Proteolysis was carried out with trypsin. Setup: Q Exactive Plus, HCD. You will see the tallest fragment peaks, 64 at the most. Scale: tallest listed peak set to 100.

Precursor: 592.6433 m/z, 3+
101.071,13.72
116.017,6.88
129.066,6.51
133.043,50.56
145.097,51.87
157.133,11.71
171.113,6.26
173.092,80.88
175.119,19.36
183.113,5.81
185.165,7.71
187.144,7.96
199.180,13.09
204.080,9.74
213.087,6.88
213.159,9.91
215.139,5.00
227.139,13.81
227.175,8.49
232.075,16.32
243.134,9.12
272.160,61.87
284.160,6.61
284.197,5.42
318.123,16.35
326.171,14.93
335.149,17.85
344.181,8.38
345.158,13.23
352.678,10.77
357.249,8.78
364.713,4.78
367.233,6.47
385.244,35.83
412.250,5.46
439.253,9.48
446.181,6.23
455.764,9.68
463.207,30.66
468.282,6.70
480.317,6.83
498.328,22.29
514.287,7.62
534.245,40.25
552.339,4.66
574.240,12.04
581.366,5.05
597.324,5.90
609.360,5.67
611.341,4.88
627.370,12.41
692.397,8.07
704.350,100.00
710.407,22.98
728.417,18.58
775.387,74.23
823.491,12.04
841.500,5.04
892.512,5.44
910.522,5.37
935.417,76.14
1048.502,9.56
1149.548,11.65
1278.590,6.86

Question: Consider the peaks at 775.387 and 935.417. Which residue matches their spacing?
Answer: Peak-to-peak difference 160.030; matches cysteine (C) with carbamidomethylation, residue mass 160.031.

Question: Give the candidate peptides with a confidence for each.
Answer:
  TAVLIETLC(+57.02)ALGAQC(+57.02)R 99%

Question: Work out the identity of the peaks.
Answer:
* 101.071 = imm. Q
* 129.066 = int(GA)
* 133.043 = imm. C(cam)
* 145.097 = a2
* 171.113 = int(AV)
* 173.092 = b2
* 175.119 = y1
* 185.165 = int(VL-CO)
* 187.144 = int(TL-CO)
* 199.180 = int(LI-CO)
* 204.080 = int(C(+57.02)A-CO)
* 213.159 = int(VL)
* 215.139 = int(TL)
* 227.175 = int(LI)
* 232.075 = int(C(+57.02)A)
* 243.134 = int(IE)
* 272.160 = b3
* 284.197 = int(AVL)
* 318.123 = y2-NH3
* 326.171 = int(IET-H2O)
* 335.149 = y2
* 344.181 = int(IET)
* 345.158 = int(LC(+57.02)A)
* 352.678 = y6^2+
* 357.249 = a4
* 367.233 = b4-H2O
* 385.244 = b4
* 446.181 = y3-NH3
* 463.207 = y3
* 480.317 = b5-H2O
* 498.328 = b5
* 534.245 = y4
* 574.240 = y5-NH3
* 609.360 = b6-H2O
* 627.370 = b6
* 704.350 = y6
* 710.407 = b7-H2O
* 728.417 = b7
* 775.387 = y7
* 823.491 = b8-H2O
* 841.500 = b8
* 935.417 = y8
* 1048.502 = y9
* 1149.548 = y10
* 1278.590 = y11

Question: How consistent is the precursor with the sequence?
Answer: The expected m/z is 592.6429, making the error +0.6 ppm.

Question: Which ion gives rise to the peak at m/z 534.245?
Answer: It is y4 at m/z 534.245: the last 4 residues (AQCR), charge 1+.

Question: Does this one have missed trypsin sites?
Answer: Zero.